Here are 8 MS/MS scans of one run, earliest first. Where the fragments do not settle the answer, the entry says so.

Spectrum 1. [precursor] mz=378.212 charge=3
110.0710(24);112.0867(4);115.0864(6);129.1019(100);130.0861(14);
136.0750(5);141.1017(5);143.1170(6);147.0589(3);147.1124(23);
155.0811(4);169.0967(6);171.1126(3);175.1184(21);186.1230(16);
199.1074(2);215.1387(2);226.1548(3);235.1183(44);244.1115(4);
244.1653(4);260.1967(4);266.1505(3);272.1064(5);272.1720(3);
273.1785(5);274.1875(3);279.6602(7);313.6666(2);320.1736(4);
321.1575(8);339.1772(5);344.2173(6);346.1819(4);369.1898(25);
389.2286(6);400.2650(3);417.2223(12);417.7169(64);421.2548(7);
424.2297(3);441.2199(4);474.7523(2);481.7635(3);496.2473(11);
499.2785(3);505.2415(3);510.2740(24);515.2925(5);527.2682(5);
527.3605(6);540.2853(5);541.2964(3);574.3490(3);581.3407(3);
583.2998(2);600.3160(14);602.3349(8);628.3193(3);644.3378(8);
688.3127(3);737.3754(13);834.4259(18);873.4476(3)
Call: IGKPHT[-18.0106]VPC[+71.0371]K 40%
Assignments:
| m/z | ion |
|---|---|
| 110.0710 | imm(H) |
| 129.1019 | y1-H2O |
| 130.0861 | y1-NH3 |
| 141.1017 | b3-H2O 2+ |
| 143.1170 | a2 |
| 147.1124 | y1 |
| 171.1126 | b2 |
| 321.1575 | y2 |
| 369.1898 | y6 2+ |
| 417.2223 | int(PHT[-18.0106]V) |
| 417.7169 | y7 2+ |
| 481.7635 | y8 2+ |
| 510.2740 | y9 2+ |
| 600.3160 | y5 |
| 737.3754 | y6 |
| 834.4259 | y7 |

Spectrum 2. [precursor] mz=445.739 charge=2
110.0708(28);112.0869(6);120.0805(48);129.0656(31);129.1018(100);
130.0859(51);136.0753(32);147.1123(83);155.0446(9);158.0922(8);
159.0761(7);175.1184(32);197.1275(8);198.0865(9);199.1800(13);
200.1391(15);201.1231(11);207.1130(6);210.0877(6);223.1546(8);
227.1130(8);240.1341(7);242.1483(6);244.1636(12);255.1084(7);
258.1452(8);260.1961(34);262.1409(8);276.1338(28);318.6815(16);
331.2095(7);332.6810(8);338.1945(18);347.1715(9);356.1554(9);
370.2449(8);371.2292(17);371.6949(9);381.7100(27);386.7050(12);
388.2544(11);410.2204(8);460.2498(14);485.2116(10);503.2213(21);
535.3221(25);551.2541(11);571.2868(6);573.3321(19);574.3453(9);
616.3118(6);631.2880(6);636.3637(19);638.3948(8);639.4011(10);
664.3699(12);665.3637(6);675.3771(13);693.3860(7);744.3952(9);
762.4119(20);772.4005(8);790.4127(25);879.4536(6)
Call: GAS[Dehydrated]GTFQLK 65%; else GASGT[Dehydrated]FQLK 25%
Same sequence; the site is what is uncertain.
Assignments for the leading candidate:
| m/z | ion |
|---|---|
| 120.0805 | imm(F) |
| 129.0656 | b2 |
| 129.1018 | y1-H2O |
| 130.0859 | y1-NH3 |
| 147.1123 | y1 |
| 159.0761 | int(GT) |
| 198.0865 | b3 |
| 227.1130 | a4 |
| 242.1483 | int(QL) |
| 255.1084 | b4 |
| 260.1961 | y2 |
| 276.1338 | int(FQ) |
| 338.1945 | y6-H2O 2+ |
| 356.1554 | b5 |
| 370.2449 | y3-H2O |
| 371.2292 | y3-NH3 |
| 381.7100 | y7 2+ |
| 388.2544 | y3 |
| 485.2116 | b6-H2O |
| 503.2213 | b6 |
| 535.3221 | y4 |
| 631.2880 | b7 |
| 636.3637 | y5 |
| 675.3771 | y6-H2O |
| 693.3860 | y6 |
| 744.3952 | y7-H2O |
| 762.4119 | y7 |

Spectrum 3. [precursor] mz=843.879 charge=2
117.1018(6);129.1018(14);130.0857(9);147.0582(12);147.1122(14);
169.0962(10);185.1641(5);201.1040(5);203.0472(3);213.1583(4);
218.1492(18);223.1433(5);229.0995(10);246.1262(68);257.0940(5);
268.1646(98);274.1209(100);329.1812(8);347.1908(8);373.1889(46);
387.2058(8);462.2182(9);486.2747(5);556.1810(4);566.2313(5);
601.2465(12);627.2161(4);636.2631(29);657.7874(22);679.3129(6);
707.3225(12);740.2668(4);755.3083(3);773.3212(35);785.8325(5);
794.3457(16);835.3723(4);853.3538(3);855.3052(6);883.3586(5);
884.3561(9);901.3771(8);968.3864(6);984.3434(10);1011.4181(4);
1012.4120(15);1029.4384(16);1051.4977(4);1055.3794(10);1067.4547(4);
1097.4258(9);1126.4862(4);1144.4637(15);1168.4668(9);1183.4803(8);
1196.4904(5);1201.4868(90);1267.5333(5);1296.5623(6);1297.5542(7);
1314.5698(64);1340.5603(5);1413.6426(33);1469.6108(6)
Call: VC[+71.0371]VLGDQQHC[+71.0371]DEAK 90%
Assignments:
| m/z | ion |
|---|---|
| 129.1018 | y1-H2O |
| 130.0857 | y1-NH3 |
| 147.1122 | y1 |
| 185.1641 | int(VL-CO) |
| 213.1583 | int(VL) |
| 218.1492 | y2 |
| 246.1262 | a2 |
| 274.1209 | b2 |
| 329.1812 | y3-H2O |
| 347.1908 | y3 |
| 373.1889 | b3 |
| 387.2058 | int(C[+71.0371]VL) |
| 462.2182 | y4 |
| 486.2747 | b4 |
| 556.1810 | int(HC[+71.0371]DE) |
| 601.2465 | y10 2+ |
| 636.2631 | y5 |
| 657.7874 | y11 2+ |
| 707.3225 | y12 2+ |
| 755.3083 | y6-H2O |
| 773.3212 | y6 |
| 785.8325 | y13-NH3 2+ |
| 794.3457 | y13 2+ |
| 835.3723 | p-NH3 2+ |
| 884.3561 | y7-NH3 |
| 901.3771 | y7 |
| 1011.4181 | y8-H2O |
| 1012.4120 | y8-NH3 |
| 1029.4384 | y8 |
| 1051.4977 | b9 |
| 1144.4637 | y9 |
| 1183.4803 | y10-H2O |
| 1201.4868 | y10 |
| 1296.5623 | y11-H2O |
| 1297.5542 | y11-NH3 |
| 1314.5698 | y11 |
| 1340.5603 | b11 |
| 1413.6426 | y12 |
| 1469.6108 | b12 |

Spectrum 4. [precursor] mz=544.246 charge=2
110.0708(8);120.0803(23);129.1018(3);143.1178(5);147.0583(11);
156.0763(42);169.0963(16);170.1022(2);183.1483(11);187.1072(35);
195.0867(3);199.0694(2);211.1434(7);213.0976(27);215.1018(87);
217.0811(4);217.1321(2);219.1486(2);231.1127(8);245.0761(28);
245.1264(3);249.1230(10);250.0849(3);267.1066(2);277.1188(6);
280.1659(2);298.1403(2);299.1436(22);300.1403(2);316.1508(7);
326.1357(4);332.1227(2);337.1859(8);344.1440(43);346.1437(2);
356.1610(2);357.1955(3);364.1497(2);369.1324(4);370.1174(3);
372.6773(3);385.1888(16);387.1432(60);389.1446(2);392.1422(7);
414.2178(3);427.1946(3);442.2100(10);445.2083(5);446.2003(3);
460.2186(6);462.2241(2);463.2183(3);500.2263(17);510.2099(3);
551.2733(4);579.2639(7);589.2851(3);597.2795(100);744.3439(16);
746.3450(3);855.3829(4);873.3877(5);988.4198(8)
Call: VDEFPLC[+71.0371]GH 90%
Assignments:
| m/z | ion |
|---|---|
| 110.0708 | imm(H) |
| 120.0803 | imm(F) |
| 156.0763 | y1 |
| 183.1483 | int(PL-CO) |
| 187.1072 | a2 |
| 195.0867 | y2-H2O |
| 211.1434 | int(PL) |
| 213.0976 | y2 |
| 215.1018 | b2 |
| 217.0811 | int(DE-CO) |
| 217.1321 | int(FP-CO) |
| 245.0761 | int(DE) |
| 245.1264 | int(FP) |
| 249.1230 | int(EF-CO) |
| 277.1188 | int(EF) |
| 299.1436 | y5 2+ |
| 316.1508 | a3 |
| 326.1357 | b3-H2O |
| 344.1440 | b3 |
| 369.1324 | y3-H2O |
| 372.6773 | y6 2+ |
| 385.1888 | int(PLC[+71.0371]) |
| 387.1432 | y3 |
| 392.1422 | int(DEF) |
| 442.2100 | int(PLC[+71.0371]G) |
| 500.2263 | y4 |
| 597.2795 | y5 |
| 744.3439 | y6 |
| 855.3829 | y7-H2O |
| 873.3877 | y7 |
| 988.4198 | y8 |

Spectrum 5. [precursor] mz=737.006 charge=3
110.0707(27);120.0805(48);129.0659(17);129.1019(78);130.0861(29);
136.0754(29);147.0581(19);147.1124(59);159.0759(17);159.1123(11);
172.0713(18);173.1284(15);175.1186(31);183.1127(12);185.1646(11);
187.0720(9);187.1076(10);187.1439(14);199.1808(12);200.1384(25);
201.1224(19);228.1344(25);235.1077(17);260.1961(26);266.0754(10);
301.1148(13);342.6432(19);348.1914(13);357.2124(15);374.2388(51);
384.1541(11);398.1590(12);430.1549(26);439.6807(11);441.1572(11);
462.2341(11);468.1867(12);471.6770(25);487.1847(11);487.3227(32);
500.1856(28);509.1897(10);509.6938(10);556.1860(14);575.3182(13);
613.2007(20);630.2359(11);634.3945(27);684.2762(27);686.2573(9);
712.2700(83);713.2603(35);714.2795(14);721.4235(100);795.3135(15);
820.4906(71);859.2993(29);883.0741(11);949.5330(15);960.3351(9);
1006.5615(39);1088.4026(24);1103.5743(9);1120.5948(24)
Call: C[+71.0371]EHDGVM[+15.9949]TGANGEVSFINIK via the M+1 peak 90%
Assignments:
| m/z | ion |
|---|---|
| 110.0707 | imm(H) |
| 120.0805 | imm(F) |
| 129.0659 | int(GA) |
| 129.1019 | y1-H2O |
| 130.0861 | y1-NH3 |
| 147.0581 | a1 |
| 147.1124 | y1 |
| 159.0759 | int(TG) |
| 159.1123 | int(VS-CO) |
| 172.0713 | int(NG) |
| 187.0720 | int(GE) |
| 187.1076 | int(VS) |
| 200.1384 | int(IN-CO) |
| 228.1344 | int(IN) |
| 235.1077 | int(SF) |
| 260.1961 | y2 |
| 301.1148 | int(NGE) |
| 348.1914 | int(SFI) |
| 357.2124 | y3-NH3 |
| 374.2388 | y3 |
| 430.1549 | b7 2+ |
| 441.1572 | b3 |
| 462.2341 | int(SFIN) |
| 471.6770 | b8-H2O 2+ |
| 487.3227 | y4 |
| 500.1856 | b9-H2O 2+ |
| 509.1897 | b9 2+ |
| 509.6938 | b9 2+ M+1 |
| 556.1860 | b4 |
| 613.2007 | b5 |
| 630.2359 | b12 2+ |
| 634.3945 | y5 |
| 684.2762 | a6 |
| 712.2700 | b6 |
| 721.4235 | y6 |
| 820.4906 | y7 |
| 859.2993 | b7 |
| 949.5330 | y8 |
| 1006.5615 | y9 |
| 1088.4026 | b10 |
| 1103.5743 | y10-NH3 |
| 1120.5948 | y10 |

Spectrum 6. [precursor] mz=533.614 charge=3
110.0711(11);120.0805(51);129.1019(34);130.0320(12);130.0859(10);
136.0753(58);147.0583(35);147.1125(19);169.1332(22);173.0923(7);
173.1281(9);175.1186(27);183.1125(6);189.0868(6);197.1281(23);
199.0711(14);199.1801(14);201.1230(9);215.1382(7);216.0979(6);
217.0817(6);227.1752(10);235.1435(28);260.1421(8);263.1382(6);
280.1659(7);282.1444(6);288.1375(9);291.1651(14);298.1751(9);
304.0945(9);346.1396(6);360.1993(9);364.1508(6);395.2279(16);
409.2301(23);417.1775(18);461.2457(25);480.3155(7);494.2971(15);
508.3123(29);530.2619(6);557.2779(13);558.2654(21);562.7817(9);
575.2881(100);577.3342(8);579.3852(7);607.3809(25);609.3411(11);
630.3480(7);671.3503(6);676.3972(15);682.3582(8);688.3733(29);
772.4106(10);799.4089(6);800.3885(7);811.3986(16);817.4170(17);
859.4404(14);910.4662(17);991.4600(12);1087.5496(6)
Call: VPPSLLC[+71.0371]EINTNAR via the M+1 peak 90%
Assignments:
| m/z | ion |
|---|---|
| 169.1332 | a2 |
| 175.1186 | y1 |
| 197.1281 | b2 |
| 280.1659 | int(PSL-H2O) |
| 282.1444 | int(PPS) |
| 298.1751 | int(PSL) |
| 360.1993 | y3 |
| 395.2279 | int(PPSL) |
| 417.1775 | int(LC[+71.0371]E) |
| 461.2457 | y4 |
| 494.2971 | b5 |
| 508.3123 | int(PPSLL) |
| 530.2619 | int(LLC[+71.0371]E) |
| 557.2779 | y5-H2O |
| 558.2654 | y5-NH3 |
| 575.2881 | y5 |
| 579.3852 | a6 |
| 607.3809 | b6 |
| 671.3503 | y6-NH3 |
| 682.3582 | int(PPSLLC[+71.0371]) |
| 688.3733 | y6 |
| 799.4089 | y7-H2O |
| 800.3885 | y7-NH3 |
| 817.4170 | y7 |
| 910.4662 | b8 |
| 991.4600 | y8 |

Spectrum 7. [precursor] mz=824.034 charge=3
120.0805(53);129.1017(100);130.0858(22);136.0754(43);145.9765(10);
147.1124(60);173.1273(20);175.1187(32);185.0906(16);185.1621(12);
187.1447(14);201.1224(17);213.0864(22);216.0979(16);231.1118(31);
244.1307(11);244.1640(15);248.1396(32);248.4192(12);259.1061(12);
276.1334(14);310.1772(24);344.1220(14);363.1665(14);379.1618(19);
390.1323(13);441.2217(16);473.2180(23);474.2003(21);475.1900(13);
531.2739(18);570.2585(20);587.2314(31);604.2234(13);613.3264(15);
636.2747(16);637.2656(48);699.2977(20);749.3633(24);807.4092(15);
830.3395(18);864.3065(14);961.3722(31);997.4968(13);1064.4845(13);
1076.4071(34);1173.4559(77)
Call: QFSQYIKN[Deamidated]SVTPDMMEEMYK 90%
Explained intensity: 78%
Assignments:
| m/z | ion |
|---|---|
| 120.0805 | imm(F) |
| 129.1017 | y1-H2O |
| 130.0858 | y1-NH3 |
| 136.0754 | imm(Y) |
| 147.1124 | y1 |
| 173.1273 | int(VT-CO) |
| 185.0906 | int(PD-CO) |
| 201.1224 | int(VT) |
| 213.0864 | int(PD) |
| 216.0979 | int(SQ) |
| 244.1307 | int(KN[Deamidated]) |
| 248.1396 | a2 |
| 259.1061 | b2-NH3 |
| 276.1334 | b2 |
| 310.1772 | y2 |
| 363.1665 | b3 |
| 379.1618 | int(SQY) |
| 390.1323 | int(MEE) |
| 441.2217 | y3 |
| 473.2180 | b4-H2O |
| 474.2003 | b4-NH3 |
| 570.2585 | y4 |
| 587.2314 | y9 2+ |
| 636.2747 | b5-H2O |
| 637.2656 | b5-NH3 |
| 699.2977 | y5 |
| 749.3633 | b6-H2O |
| 830.3395 | y6 |
| 961.3722 | y7 |
| 1076.4071 | y8 |
| 1173.4559 | y9 |

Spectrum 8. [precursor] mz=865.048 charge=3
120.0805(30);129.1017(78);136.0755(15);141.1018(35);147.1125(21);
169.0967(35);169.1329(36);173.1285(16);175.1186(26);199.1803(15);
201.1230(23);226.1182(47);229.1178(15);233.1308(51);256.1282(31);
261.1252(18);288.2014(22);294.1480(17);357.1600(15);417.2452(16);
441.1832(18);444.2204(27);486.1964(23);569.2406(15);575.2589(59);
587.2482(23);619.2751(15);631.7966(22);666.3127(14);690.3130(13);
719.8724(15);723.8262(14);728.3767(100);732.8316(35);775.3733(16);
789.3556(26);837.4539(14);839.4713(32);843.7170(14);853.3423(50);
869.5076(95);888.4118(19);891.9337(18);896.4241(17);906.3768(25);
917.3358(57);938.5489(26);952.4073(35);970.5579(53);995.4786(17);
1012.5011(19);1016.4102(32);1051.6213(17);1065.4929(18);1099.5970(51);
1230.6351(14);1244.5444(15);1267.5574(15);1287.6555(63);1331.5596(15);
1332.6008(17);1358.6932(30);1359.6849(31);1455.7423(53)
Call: M[Oxidation]LKDDATDKDLSDLVSEMEM[Dioxidation]MK 50%; else M[Oxidation]LKDDATDKDLSDLVSEMEMM[Dioxidation]K 35%
Same sequence; the site is what is uncertain.
Assignments for the leading candidate:
| m/z | ion |
|---|---|
| 129.1017 | y1-H2O |
| 147.1125 | y1 |
| 233.1308 | a2 |
| 261.1252 | b2 |
| 441.1832 | y3 |
| 575.2589 | b10 2+ |
| 619.2751 | b5 |
| 631.7966 | b11 2+ |
| 666.3127 | b12-H2O 2+ |
| 690.3130 | b6 |
| 723.8262 | b13-H2O 2+ |
| 732.8316 | b13 2+ |
| 843.7170 | p-CH4SO 3+ |
| 906.3768 | b8 |
| 917.3358 | y7 |
| 952.4073 | y16 2+ |
| 1016.4102 | y8 |
| 1244.5444 | y10 |
| 1331.5596 | y11 |
| 1332.6008 | b12-NH3 |

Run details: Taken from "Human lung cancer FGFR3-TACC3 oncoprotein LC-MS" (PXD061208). This sample is of Homo sapiens origin. The digesting enzyme was trypsin. Mass spectrometer: Orbitrap Exploris 480. Fragmentation method: HCD.